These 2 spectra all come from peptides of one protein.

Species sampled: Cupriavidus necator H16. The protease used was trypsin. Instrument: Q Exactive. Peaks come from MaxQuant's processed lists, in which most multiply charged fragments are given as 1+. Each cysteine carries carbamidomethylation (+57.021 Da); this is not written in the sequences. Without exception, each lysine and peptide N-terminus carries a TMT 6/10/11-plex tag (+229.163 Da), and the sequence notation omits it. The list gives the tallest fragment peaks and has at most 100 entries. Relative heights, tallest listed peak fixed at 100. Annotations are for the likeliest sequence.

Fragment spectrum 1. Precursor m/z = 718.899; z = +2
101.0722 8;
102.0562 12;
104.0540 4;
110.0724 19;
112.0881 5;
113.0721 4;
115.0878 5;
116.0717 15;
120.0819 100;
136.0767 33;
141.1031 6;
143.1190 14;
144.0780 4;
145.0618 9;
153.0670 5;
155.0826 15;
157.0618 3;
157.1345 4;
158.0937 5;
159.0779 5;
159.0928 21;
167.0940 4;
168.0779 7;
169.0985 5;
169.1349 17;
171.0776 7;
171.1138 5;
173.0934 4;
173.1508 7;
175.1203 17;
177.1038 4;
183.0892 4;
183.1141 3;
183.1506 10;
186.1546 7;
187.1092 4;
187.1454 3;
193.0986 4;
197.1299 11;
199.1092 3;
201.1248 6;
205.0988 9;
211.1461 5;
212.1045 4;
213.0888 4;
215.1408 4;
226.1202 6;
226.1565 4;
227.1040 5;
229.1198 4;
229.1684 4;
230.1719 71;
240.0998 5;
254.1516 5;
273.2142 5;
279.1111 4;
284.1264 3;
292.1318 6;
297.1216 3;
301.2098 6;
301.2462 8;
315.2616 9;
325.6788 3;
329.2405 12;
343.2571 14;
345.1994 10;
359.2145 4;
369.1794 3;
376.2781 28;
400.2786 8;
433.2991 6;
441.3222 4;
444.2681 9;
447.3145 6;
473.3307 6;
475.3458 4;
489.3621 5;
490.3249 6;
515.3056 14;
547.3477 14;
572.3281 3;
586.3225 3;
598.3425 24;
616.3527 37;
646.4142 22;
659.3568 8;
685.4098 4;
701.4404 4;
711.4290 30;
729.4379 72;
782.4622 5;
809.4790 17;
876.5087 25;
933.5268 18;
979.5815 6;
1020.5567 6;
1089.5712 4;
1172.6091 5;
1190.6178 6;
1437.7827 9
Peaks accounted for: {"116.07": "y1", "345.20": "b1", "444.27": "b2", "515.31": "b3", "616.35": "b4", "729.44": "b5", "876.51": "b6", "933.53": "b7", "1020.56": "b8", "211.15": "y2-H2O", "598.34": "b4-H2O", "711.43": "b5-H2O", "701.44": "a5", "292.13": "internal-FGS", "120.08": "imm F", "230.17": "tag ion"}
Possible sequences:
* DVATLFGSSTIP | good

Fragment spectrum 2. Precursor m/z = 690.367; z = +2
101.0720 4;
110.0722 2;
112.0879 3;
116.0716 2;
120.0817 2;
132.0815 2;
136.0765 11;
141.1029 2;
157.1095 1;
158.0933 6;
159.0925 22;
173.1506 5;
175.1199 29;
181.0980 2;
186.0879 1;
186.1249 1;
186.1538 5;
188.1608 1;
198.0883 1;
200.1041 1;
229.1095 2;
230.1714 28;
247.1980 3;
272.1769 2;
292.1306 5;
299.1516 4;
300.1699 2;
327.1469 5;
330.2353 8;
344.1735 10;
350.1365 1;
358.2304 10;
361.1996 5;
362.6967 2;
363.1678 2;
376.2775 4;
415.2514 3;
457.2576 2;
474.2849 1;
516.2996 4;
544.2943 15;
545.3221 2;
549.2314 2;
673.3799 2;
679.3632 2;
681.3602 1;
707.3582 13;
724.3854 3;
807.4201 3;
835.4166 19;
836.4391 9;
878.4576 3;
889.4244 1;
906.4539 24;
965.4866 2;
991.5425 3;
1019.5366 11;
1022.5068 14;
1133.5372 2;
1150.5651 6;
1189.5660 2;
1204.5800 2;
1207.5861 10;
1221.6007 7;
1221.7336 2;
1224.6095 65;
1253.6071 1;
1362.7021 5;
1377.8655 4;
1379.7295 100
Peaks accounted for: {"175.12": "y1", "361.20": "y2", "474.28": "y3", "545.32": "y4", "673.38": "y5", "836.44": "y6", "965.49": "y7", "1022.51": "y8", "358.23": "b1", "415.25": "b2", "544.29": "b3", "707.36": "b4", "835.42": "b5", "906.45": "b6", "1019.54": "b7", "157.11": "y1-H2O", "158.09": "y1-NH3", "344.17": "y2-NH3", "457.26": "y3-NH3", "889.42": "b6-NH3", "330.24": "a1", "516.30": "a3", "679.36": "a4", "807.42": "a5", "878.46": "a6", "991.54": "a7", "681.36": "parent-H2O^2+", "1379.73": "parent", "200.10": "internal-QA", "272.18": "internal-LW-CO", "292.13": "internal-YQ", "300.17": "internal-LW", "350.14": "internal-GEY", "363.17": "internal-YQA", "101.07": "imm Q", "112.09": "imm R-NH3", "136.08": "imm Y", "159.09": "imm W", "230.17": "tag ion"}
Possible sequences:
* QGEYQALWR | firm

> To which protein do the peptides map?
Beta protein (H16_A0011, Q0KFQ8).

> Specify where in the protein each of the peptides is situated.
QGEYQALWR (61-69), DVATLFGSSTIP (400-411).

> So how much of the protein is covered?
The protein has 411 residues and they cover 21 of them (5%).